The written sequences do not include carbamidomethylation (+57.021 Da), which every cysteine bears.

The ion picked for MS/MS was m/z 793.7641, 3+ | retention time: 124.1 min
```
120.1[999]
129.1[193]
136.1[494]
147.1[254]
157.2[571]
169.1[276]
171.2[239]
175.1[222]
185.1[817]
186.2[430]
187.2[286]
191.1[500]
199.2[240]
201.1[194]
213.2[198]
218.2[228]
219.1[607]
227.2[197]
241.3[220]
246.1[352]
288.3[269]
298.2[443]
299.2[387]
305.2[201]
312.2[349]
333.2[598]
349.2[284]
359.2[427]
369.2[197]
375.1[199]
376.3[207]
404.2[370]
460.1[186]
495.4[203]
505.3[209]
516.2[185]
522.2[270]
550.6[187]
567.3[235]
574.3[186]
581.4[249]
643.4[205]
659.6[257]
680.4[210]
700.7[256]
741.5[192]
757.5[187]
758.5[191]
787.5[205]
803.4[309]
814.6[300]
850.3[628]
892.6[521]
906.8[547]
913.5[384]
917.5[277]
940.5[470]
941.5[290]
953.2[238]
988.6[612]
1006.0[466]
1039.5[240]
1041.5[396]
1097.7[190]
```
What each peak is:
mz,ion
147.1,y1 +K
305.2,y3 +GT
505.3,y5 +SL
803.4,y8 +NAL
940.5,y9 +H
1039.5,y10 +V
757.5,y14(2+)
850.3,y16(2+) +AN[Deamidated]
906.8,y17(2+) +L
988.6,y18(2+) +Y
659.6,y18(3+)
219.1,b2 +FA
333.2,b3 +N
404.2,b4 +A
567.3,b5 +Y
680.4,b6 +L
129.1,y1-18
201.1,b2-18
191.1,a2
376.3,b7(2+) or a4
120.1,immonium F
136.1,immonium Y
941.5,y9 iso1
Best candidate: FANAYLAN[Deamidated]ITFLVHNALSLGTK [fairly high, 85%]; FANAYLANITFLVHNALSLGTK via the M+1 peak [very low, 10%]
A deamidated peptide is hard to tell from a heavier isotope of the unmodified one.
Mods: deamidation on N8
Formula: C111H171N27O31
Matched intensity: 42%
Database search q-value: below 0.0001
Protein: Uncharacterized protein (SPN3US_0078, G5DEH1)
Location: 393-414
Organism: Salmonella phage
Stretches of unproven order: F1-A2, A7-N8, I9-L12, N15-L17, S18-L19, G20-T21

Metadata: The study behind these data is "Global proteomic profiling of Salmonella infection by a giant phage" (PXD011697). Origin (species): Salmonella phage SPN3US. Recorded for this sample: material: cells; medium: M9CA medium with glucose. Digestion was done with trypsin. Instrument used: Orbitrap Fusion Lumos. MS2 resolution: low (0.5 m/z tolerance).